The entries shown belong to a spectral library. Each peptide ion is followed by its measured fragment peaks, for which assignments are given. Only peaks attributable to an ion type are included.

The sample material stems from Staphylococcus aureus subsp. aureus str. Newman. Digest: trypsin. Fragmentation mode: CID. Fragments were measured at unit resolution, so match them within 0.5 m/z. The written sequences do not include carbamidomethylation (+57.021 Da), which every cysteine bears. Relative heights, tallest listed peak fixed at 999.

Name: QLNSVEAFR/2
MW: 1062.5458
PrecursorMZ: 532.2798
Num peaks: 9
322.2 26 y2
393.3 65 y3
426.2 27 b4-NH3
522.4 240 y4
523.4 999 precursor-H2O++
621.3 55 y5
654.3 24 b6-NH3
708.4 49 y6
822.5 87 y7
Posterior probability: 0.99